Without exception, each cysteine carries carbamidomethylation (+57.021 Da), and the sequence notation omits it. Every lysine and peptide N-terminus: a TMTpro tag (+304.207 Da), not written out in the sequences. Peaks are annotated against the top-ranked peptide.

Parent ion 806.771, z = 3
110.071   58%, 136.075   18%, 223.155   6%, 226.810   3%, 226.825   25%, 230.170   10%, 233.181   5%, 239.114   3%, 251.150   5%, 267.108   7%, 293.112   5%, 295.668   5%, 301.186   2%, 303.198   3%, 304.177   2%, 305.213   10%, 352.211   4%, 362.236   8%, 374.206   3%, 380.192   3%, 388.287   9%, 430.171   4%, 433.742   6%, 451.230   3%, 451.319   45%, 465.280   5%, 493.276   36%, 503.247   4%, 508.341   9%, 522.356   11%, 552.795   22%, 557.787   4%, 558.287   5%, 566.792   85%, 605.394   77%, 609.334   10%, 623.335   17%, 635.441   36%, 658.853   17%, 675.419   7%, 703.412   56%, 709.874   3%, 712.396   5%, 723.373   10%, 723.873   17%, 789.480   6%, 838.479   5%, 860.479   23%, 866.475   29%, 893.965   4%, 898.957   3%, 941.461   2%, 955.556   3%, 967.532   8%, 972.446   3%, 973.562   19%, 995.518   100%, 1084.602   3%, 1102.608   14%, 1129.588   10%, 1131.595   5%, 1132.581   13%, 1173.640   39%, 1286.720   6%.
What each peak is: imm H = 110.071, imm Y = 136.075, internal-HI-CO = 223.155, internal-EH-CO = 239.114, internal-HI = 251.150, internal-EH = 267.108, internal-YE = 293.112, y3 2+ = 303.198, whole tag = 305.213, b1 = 362.236, internal-PLY = 374.206, internal-EHI = 380.192, internal-YEH = 430.171, internal-EHIA = 451.230, y1 = 451.319, a2 = 465.280, b2 = 493.276, internal-PLYE = 503.247, y2 = 508.341, b7-H2O 2+ = 557.787, b7-H2O 2+ iso1 = 558.287, b7 2+ = 566.792, y3 = 605.394, b8 2+ = 623.335, b9 2+ = 658.853, a4 = 675.419, b4 = 703.412, y11 2+ = 712.396, b10 2+ = 723.373, b10 2+ iso1 = 723.873, a5 = 838.479, y6 = 860.479, b5 = 866.475, y7-H2O = 955.556, y7 = 973.562, b6 = 995.518, y8-H2O = 1084.602, y8 = 1102.608, b7 = 1132.581, y9 = 1173.640, y10 = 1286.720
Likeliest peptide: GMPLYEHIAELN[-17.0265]GTPGK
Posterior probability: 0.70
Lower-ranked matches: none
Observed mass: 2417.291 Da

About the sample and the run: The enzyme used for digestion was trypsin. Tandem mass spectra were obtained on Orbitrap Fusion Lumos.